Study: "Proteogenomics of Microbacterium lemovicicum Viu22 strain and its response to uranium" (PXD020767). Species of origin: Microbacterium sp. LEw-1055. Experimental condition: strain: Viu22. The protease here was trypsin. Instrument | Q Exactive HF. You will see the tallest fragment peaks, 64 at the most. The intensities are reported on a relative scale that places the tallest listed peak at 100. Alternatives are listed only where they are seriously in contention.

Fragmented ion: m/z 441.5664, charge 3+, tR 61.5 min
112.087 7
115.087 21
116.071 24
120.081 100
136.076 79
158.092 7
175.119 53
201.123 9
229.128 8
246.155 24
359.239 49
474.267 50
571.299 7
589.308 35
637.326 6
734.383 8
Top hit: FGRLDPYDLAR, 99%
Elemental formula: C60H91N17O17 | Measured neutral mass: 1321.677 Da | Stretches of unproven order: F1-D5
Annotated peaks:
- y1 +R, 175.119
- y2 +A, 246.155
- y3 +L, 359.239
- y4 +D, 474.267
- y5 +Y, 637.326
- y6 +P, 734.383
- b5, 589.308
- y1-NH3, 158.092
- y2-NH3, 229.128
- b5-H2O, 571.299
- immonium R-NH3, 112.087
- immonium F, 120.081
- immonium Y, 136.076